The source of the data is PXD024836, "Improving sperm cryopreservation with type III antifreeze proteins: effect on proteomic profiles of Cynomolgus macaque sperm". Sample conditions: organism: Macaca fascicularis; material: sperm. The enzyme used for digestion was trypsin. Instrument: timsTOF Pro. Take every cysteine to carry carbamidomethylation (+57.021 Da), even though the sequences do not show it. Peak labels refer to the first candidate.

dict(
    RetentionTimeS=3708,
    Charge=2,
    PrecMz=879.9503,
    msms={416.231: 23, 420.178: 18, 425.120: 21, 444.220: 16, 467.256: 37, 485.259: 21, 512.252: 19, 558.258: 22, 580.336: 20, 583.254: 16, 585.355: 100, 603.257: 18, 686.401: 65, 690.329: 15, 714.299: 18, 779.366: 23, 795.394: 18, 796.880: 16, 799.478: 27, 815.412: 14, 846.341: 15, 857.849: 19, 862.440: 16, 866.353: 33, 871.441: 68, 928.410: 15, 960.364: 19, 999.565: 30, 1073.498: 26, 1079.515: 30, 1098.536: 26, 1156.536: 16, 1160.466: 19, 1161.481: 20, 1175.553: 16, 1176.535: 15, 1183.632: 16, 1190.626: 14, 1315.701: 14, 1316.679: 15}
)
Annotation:
- 585.355: y5
- 686.401: y6
- 799.478: y7
- 999.565: y9
- 444.220: b4
- 558.258: b5
- 1073.498: b9
- 1183.632: y10-H2O
- 1156.536: b10-H2O
- 416.231: a4
- 871.441: precursor-NH3 2+
Matches:
1. VALCNW(ox)AELTPEVLK [0.40]